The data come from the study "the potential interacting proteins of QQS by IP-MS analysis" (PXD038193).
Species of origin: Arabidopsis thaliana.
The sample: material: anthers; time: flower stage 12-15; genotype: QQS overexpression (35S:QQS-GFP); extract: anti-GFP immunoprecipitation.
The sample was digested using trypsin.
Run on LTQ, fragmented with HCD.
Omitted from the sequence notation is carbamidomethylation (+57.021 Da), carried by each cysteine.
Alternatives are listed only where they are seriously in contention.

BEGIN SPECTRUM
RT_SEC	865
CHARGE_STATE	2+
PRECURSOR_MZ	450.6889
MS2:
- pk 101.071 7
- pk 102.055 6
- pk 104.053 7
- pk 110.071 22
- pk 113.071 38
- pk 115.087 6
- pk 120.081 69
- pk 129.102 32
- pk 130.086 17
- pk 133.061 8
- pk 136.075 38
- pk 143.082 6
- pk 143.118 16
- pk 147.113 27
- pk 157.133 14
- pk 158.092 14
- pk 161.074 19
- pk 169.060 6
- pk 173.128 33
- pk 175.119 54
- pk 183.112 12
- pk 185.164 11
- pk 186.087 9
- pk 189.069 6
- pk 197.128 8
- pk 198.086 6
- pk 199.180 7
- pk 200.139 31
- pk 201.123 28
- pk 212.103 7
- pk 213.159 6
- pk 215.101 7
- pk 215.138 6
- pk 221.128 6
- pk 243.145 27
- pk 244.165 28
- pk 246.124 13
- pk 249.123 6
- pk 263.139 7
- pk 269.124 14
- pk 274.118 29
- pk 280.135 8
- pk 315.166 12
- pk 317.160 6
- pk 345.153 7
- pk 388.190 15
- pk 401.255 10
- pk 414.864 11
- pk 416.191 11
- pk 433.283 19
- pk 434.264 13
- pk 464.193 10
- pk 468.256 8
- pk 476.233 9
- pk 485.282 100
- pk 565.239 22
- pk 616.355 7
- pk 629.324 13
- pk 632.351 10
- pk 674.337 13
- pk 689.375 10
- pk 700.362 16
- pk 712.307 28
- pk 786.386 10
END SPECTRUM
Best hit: GMFTCER - 85%
Bonds covered: 4 of 6
Precursor neutral mass: 899.363 Da
Order not fixed by the main ion series: G1-M2, C5-E6
Annotation: immonium E = 102.055; immonium M = 104.053; immonium F = 120.081; y1-17 = 158.092; a2 = 161.074; y1 = 175.119; b2 = 189.069; y4-18^2 = 274.118; y3 = 464.193; y4 = 565.239; y5 = 712.307